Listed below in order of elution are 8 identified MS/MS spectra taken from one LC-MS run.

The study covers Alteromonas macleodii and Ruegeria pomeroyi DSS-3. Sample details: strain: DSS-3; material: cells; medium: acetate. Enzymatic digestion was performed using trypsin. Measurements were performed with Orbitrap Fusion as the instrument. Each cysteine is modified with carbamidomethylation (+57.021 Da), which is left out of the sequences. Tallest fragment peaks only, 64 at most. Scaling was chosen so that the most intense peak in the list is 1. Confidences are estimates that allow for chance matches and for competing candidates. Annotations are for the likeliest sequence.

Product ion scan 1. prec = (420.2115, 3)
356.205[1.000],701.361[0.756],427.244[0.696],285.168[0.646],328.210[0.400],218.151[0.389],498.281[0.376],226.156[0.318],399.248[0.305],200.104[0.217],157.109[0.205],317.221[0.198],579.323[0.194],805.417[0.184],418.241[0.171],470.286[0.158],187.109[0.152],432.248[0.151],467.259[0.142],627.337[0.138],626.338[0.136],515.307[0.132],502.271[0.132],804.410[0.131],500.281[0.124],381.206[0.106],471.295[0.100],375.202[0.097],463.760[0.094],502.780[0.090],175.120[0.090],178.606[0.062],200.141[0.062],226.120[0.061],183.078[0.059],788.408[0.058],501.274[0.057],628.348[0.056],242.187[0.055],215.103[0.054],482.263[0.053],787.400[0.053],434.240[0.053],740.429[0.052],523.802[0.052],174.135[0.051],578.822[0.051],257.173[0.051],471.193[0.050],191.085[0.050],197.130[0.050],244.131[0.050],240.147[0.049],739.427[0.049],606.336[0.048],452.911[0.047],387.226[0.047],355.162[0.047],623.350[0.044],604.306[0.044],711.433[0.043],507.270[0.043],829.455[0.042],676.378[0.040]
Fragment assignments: 157.109 [y1-H2O], 175.120 [y1], 191.085 [a2], 418.241 [y4], 463.760 [y9^2+], 604.306 [y6], 701.361 [y7], 829.455 [y8]
Likeliest peptide: MSNPKPADTAAR
Match confidence: good
Calculated monoisotopic mass: 1257.6136 Da; Precursor error: -0.7 ppm; Share of listed intensity explained: 15%; Backbone bonds with an ion: 6 of 11; Precursor neutral mass: 1257.613 Da

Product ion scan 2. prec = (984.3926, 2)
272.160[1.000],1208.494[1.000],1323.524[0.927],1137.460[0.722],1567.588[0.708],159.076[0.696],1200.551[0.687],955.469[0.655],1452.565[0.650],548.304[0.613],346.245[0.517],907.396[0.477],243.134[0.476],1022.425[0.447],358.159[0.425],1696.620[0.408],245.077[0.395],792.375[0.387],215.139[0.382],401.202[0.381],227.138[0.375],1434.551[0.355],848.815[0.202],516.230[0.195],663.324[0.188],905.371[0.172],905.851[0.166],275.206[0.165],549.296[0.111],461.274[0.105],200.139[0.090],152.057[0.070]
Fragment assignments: 159.076 [b2], 200.139 [int(AK)], 215.139 [int(LE-CO)], 243.134 [int(LE)], 245.077 [int(ED)], 272.160 [b3], 275.206 [y2], 346.245 [y3], 358.159 [int(LED)], 401.202 [b4], 461.274 [y4], 516.230 [b5], 548.304 [y5], 663.324 [y6], 792.375 [y7], 848.815 [y15^2+], 905.371 [y16^2+], 907.396 [y8], 1022.425 [y9], 1137.460 [y10], 1208.494 [y11], 1323.524 [y12], 1434.551 [y13-H2O], 1452.565 [y13], 1567.588 [y14], 1696.620 [y15]
Likeliest peptide: SALEDEDADDDEDSDAKK
Match confidence: firm
Calculated monoisotopic mass: 1966.7763 Da; Precursor error: -2.9 ppm; Share of listed intensity explained: 85%; Backbone bonds with an ion: 15 of 17; Precursor neutral mass: 1966.771 Da

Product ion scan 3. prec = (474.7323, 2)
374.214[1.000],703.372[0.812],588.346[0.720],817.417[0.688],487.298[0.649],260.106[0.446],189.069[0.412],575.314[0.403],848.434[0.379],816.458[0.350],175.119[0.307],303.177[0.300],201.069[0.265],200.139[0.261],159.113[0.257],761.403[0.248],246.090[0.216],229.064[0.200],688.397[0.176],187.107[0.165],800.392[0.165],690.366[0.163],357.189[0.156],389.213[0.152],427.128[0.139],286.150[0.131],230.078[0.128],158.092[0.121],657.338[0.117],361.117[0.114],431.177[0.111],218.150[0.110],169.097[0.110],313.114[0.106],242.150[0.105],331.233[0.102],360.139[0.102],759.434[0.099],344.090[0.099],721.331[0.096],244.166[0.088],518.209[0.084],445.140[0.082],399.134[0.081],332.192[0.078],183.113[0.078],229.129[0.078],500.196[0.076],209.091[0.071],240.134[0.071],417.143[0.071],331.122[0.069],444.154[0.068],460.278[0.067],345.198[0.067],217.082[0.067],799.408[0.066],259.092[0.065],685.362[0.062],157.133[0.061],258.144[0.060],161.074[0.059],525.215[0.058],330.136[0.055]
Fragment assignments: 158.092 [y1-NH3], 175.119 [y1], 217.082 [int(DT)], 229.064 [b2-NH3], 229.129 [y2-NH3], 230.078 [int(ND)], 242.150 [int(IAG)], 246.090 [b2], 286.150 [y3-NH3], 303.177 [y3], 313.114 [int(NDT-H2O)], 331.122 [int(NDT)], 344.090 [b3-NH3], 357.189 [y4-NH3], 361.117 [b3], 374.214 [y4], 444.154 [b4-H2O], 445.140 [b4-NH3], 487.298 [y5], 588.346 [y6], 685.362 [y7-H2O], 703.372 [y7], 799.408 [y8-H2O], 800.392 [y8-NH3], 817.417 [y8]
Likeliest peptide: MNDTIAGAR
Match confidence: firm
Calculated monoisotopic mass: 947.4495 Da; Precursor error: +0.6 ppm; Share of listed intensity explained: 53%; Backbone bonds with an ion: 7 of 8; Precursor neutral mass: 947.450 Da
Probable second peptide in the scan: VSATEEIAK (2+, m/z 474.26): 187.107 [b2], 218.150 [y2], 258.144 [b3], 331.233 [y3], 460.278 [y4], 690.366 [y6], 761.403 [y7], 848.434 [y8]

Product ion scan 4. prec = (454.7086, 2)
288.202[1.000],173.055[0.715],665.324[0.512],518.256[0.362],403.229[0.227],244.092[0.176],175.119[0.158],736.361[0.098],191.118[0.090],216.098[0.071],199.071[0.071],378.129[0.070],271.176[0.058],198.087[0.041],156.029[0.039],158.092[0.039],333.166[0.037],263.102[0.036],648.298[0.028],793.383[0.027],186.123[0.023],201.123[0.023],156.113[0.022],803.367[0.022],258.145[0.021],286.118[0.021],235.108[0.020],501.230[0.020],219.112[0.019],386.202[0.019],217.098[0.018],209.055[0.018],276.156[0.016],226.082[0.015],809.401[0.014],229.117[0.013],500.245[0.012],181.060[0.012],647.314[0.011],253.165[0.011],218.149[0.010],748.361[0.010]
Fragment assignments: 158.092 [y1-NH3], 173.055 [b2], 175.119 [y1], 191.118 [int(AF-CO)], 201.123 [int(DL-CO)], 216.098 [a3], 219.112 [int(AF)], 226.082 [b3-H2O], 229.117 [int(DL)], 235.108 [int(FD-CO)], 244.092 [b3], 263.102 [int(FD)], 271.176 [y2-NH3], 288.202 [y2], 333.166 [y5^2+], 378.129 [int(FDD)], 386.202 [y3-NH3], 403.229 [y3], 500.245 [y4-H2O], 501.230 [y4-NH3], 518.256 [y4], 647.314 [y5-H2O], 648.298 [y5-NH3], 665.324 [y5], 736.361 [y6], 793.383 [y7]
Likeliest peptide: DGAFDDLR
Match confidence: firm
Calculated monoisotopic mass: 907.4036 Da; Precursor error: -1.0 ppm; Share of listed intensity explained: 91%; Backbone bonds with an ion: 7 of 7; Precursor neutral mass: 907.403 Da

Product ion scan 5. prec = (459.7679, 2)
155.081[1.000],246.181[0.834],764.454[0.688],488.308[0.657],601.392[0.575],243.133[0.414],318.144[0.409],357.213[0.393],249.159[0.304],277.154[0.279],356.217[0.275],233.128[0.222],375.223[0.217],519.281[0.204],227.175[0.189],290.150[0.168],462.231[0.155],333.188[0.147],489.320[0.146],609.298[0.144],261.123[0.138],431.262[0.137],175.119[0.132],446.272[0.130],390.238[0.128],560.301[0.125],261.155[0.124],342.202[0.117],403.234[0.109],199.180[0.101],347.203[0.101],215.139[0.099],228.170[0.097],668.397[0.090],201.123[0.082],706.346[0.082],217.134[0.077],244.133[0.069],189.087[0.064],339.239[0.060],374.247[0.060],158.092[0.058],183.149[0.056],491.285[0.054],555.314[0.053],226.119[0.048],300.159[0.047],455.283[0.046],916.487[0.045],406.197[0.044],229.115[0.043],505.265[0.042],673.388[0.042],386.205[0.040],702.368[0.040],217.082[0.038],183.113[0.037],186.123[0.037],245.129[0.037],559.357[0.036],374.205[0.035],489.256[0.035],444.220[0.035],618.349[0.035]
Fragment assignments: 155.081 [b2], 199.180 [int(IL-CO)], 215.139 [int(LE-CO)], 227.175 [int(IL)], 228.170 [y2-H2O], 233.128 [int(PY-CO)], 243.133 [int(LE)], 246.181 [y2], 249.159 [int(YI-CO)], 261.123 [int(PY)], 277.154 [int(YI)], 290.150 [a3], 318.144 [b3], 342.202 [int(LEV)], 356.217 [int(ILE)], 357.213 [y3-H2O], 374.205 [int(PYI)], 375.223 [y3], 390.238 [int(YIL)], 431.262 [y7^2+], 455.283 [int(ILEV)], 488.308 [y4], 519.281 [int(YILE)], 601.392 [y5], 764.454 [y6]
Likeliest peptide: GPYILEVK
Match confidence: firm
Calculated monoisotopic mass: 917.5222 Da; Precursor error: -1.1 ppm; Share of listed intensity explained: 73%; Backbone bonds with an ion: 6 of 7; Precursor neutral mass: 917.521 Da

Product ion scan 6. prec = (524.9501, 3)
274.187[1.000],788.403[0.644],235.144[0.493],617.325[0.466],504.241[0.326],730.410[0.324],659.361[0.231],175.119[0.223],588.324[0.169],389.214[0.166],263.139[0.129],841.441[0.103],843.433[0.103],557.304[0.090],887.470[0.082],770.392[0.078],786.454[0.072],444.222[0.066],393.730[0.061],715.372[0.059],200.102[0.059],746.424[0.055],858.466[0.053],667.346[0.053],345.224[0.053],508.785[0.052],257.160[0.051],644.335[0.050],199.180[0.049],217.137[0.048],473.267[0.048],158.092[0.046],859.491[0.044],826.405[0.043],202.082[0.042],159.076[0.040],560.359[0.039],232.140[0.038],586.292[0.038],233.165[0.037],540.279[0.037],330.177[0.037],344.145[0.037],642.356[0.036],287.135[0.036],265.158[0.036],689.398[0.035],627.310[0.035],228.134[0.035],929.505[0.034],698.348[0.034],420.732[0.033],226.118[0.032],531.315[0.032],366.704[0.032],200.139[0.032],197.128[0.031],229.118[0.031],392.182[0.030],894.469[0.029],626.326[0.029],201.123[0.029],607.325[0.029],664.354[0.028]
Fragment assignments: 158.092 [y1-NH3], 159.076 [int(SA)], 175.119 [y1], 200.102 [int(AQ)], 200.139 [int(NI-CO)], 201.123 [int(IS)], 202.082 [b2], 228.134 [int(NI)], 229.118 [int(ID)], 257.160 [y2-NH3], 274.187 [y2], 287.135 [int(SAQ)], 330.177 [b3], 344.145 [int(IDD)], 389.214 [y3], 420.732 [y7-H2O^2+], 444.222 [b4], 504.241 [y4], 540.279 [b5-NH3], 557.304 [b5], 617.325 [y5], 626.326 [b6-H2O], 627.310 [b6-NH3], 644.335 [b6], 698.348 [b7-NH3], 715.372 [b7], 730.410 [y6], 826.405 [b8-NH3], 841.441 [y7-NH3], 843.433 [b8], 858.466 [y7], 929.505 [y8]
Likeliest peptide: SNKNISAQLIDDVR
Match confidence: firm
Calculated monoisotopic mass: 1571.8267 Da; Precursor error: +1.1 ppm; Share of listed intensity explained: 57%; Backbone bonds with an ion: 12 of 13; Precursor neutral mass: 1571.828 Da
Probable second peptide in the scan: YVEAGWLGR (2+, m/z 525.77): 232.140 [y2], 263.139 [b2], 345.224 [y3], 392.182 [b3], 588.324 [y5], 659.361 [y6], 788.403 [y7], 887.470 [y8]

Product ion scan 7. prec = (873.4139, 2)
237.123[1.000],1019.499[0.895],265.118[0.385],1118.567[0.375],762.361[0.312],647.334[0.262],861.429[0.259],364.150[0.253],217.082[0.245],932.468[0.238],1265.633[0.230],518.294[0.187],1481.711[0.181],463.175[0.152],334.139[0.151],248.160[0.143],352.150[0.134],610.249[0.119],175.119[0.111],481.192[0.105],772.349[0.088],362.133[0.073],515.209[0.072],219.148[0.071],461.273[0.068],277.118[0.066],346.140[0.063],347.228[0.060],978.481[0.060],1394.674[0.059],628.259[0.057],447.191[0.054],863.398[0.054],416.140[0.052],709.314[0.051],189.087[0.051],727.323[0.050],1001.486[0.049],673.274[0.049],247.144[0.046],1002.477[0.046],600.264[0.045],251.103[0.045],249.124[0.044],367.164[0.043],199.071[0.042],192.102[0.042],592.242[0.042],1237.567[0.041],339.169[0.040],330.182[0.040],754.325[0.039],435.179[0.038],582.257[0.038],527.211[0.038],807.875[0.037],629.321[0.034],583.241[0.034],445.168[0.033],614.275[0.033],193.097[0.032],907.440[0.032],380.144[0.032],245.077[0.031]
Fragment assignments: 189.087 [int(SE-CO)], 199.071 [int(SE-H2O)], 217.082 [int(SE)], 219.148 [int(FV-CO)], 237.123 [a2], 245.077 [int(DE)], 247.144 [int(FV)], 248.160 [y2], 249.124 [int(EF-CO)], 251.103 [int(YS)], 265.118 [b2], 277.118 [int(EF)], 334.139 [b3-H2O], 346.140 [int(SEF-H2O)], 347.228 [y3], 352.150 [b3], 362.133 [int(YSE-H2O)], 364.150 [int(SEF)], 380.144 [int(YSE)], 416.140 [int(DEGN)], 461.273 [y4], 481.192 [b4], 518.294 [y5], 527.211 [int(YSEF)], 600.264 [a5], 610.249 [b5-H2O], 628.259 [b5], 629.321 [y6-H2O], 647.334 [y6], 709.314 [b6-H2O], 727.323 [b6], 762.361 [y7], 861.429 [y8], 932.468 [y9], 1001.486 [y10-H2O], 1002.477 [y10-NH3], 1019.499 [y10], 1118.567 [y11], 1265.633 [y12], 1394.674 [y13], 1481.711 [y14]
Likeliest peptide: TYSEFVSAVDEGNVTK
Match confidence: firm
Calculated monoisotopic mass: 1744.8156 Da; Precursor error: -1.3 ppm; Share of listed intensity explained: 85%; Backbone bonds with an ion: 13 of 15; Precursor neutral mass: 1744.813 Da

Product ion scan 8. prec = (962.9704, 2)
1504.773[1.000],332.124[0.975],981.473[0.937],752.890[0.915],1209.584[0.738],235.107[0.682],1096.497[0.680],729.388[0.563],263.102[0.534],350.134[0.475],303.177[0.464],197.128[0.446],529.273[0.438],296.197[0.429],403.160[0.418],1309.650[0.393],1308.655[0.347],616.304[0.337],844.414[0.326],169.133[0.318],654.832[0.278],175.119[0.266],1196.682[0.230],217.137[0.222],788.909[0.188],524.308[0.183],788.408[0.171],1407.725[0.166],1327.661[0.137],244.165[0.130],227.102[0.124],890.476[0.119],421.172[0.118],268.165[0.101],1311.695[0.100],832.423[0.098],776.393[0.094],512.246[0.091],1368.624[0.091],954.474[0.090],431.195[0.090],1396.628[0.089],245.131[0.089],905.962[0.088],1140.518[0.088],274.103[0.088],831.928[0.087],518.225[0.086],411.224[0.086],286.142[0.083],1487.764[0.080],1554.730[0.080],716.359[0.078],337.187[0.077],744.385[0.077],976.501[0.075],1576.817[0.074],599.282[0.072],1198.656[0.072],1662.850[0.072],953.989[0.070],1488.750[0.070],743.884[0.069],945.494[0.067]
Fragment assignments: 169.133 [int(PV-CO)], 175.119 [y1], 197.128 [int(PV)], 227.102 [int(PE)], 235.107 [a2], 263.102 [b2], 268.165 [int(APV)], 296.197 [int(PVV)], 303.177 [y2], 332.124 [b3-H2O], 350.134 [b3], 403.160 [b4-H2O], 421.172 [b4], 512.246 [y4-NH3], 518.225 [b5], 524.308 [int(PVVLD)], 529.273 [y4], 599.282 [b6-H2O], 616.304 [y5], 654.832 [y11^2+], 716.359 [b7], 729.388 [y6], 743.884 [y13-H2O^2+], 744.385 [y13-H2O^2+ 13C], 752.890 [y13^2+], 788.408 [y14^2+], 788.909 [y14^2+ 13C], 831.928 [y15^2+], 832.423 [y15^2+ 13C], 844.414 [y7], 981.473 [y8], 1096.497 [y9], 1209.584 [y10], 1308.655 [y11], 1309.650 [b12], 1407.725 [y12], 1504.773 [y13], 1662.850 [y15]
Likeliest peptide: DFSAPVVLDHDLSPEQR
Match confidence: firm
Calculated monoisotopic mass: 1923.9327 Da; Precursor error: -3.3 ppm; Share of listed intensity explained: 84%; Backbone bonds with an ion: 14 of 16; Precursor neutral mass: 1923.926 Da